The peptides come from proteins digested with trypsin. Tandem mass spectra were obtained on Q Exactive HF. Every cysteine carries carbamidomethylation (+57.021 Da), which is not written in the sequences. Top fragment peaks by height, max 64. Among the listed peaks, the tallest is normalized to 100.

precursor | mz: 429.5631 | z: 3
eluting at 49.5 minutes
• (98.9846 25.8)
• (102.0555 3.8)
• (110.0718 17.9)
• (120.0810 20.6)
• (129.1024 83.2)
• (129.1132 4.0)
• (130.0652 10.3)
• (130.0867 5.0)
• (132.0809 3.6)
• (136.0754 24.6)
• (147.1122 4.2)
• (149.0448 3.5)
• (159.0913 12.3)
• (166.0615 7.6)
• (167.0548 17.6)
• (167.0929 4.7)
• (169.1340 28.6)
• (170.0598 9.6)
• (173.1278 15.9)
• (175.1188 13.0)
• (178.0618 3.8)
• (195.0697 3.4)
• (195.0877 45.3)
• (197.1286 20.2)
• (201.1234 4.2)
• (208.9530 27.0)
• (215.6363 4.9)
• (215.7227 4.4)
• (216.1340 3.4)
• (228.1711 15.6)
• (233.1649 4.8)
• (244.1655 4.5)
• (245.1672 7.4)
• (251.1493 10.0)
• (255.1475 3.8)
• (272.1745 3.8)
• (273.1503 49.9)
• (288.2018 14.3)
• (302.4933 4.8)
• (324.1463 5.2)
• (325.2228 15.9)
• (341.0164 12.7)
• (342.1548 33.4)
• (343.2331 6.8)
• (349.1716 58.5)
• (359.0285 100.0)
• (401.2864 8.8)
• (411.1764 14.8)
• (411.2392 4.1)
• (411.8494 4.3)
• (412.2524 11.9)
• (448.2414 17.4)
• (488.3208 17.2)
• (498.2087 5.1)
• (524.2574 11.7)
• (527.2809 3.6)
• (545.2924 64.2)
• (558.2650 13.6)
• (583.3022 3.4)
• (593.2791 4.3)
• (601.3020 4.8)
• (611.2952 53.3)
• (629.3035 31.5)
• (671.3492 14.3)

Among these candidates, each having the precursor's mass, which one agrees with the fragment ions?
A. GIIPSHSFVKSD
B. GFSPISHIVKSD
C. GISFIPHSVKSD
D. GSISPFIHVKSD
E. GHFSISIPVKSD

Choice E, GHFSISIPVKSD.

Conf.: confident, 99%
Marked peaks:
110.0718	imm(H)
120.0810	imm(F)
167.0929	a2+
169.1340	PV-CO internal
173.1278	SI-CO internal
195.0877	b2+
197.1286	PV internal
201.1234	SI internal
216.1340	KS internal
228.1711	VK internal
273.1503	y5++
324.1463	b3-H2O+
325.2228	PVK internal
342.1548	b3+
349.1716	y3+
411.1764	b4-H2O+
412.2524	PVKS internal
448.2414	y4+
524.2574	b5-H2O+
527.2809	y5-H2O+
545.2924	y5+
611.2952	b6-H2O+
629.3035	b6+